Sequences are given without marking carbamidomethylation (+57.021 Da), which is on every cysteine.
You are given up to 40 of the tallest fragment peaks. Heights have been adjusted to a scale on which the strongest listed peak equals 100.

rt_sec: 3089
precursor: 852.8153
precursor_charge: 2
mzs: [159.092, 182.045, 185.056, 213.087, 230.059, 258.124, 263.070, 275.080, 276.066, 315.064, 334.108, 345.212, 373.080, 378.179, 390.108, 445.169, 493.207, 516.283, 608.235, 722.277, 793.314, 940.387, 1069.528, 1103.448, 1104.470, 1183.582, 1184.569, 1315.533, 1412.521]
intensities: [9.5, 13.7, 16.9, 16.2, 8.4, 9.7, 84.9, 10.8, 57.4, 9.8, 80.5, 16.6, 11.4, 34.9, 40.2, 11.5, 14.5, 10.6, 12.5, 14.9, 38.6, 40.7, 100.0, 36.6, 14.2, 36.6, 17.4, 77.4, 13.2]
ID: CDNPDYFANDDCAK
Confidence: 99%
Modifications: only the fixed ones; Calculated mass: 1703.6192 Da; Precursor error: -1.8 ppm; Intensity explained: 46%; Bonds covered: 9 of 13; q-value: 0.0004; From protein: Uncharacterized protein (THAPSDRAFT_42545, B8CDN3); Protein positions: 322-335
Fragment matches: {"213.087": "int. PD", "276.066": "b2+", "373.080": "b3-NH3+", "378.179": "y3+", "390.108": "b3+", "493.207": "y4+", "608.235": "y5+", "722.277": "y6+", "793.314": "y7+", "940.387": "y8+", "1103.448": "y9+", "1315.533": "y11+"}

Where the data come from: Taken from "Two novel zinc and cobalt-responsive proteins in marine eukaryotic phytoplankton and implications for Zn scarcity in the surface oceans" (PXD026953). Recorded for this sample: organism: Thalassiosira pseudonana; strain: CCMP1335; material: whole cells; treatment: cobalt added (no zinc); time: log phase; medium: EDTA-buffered trace metal seawater medium. Digestion enzyme: trypsin. The instrument in this experiment was Q Exactive.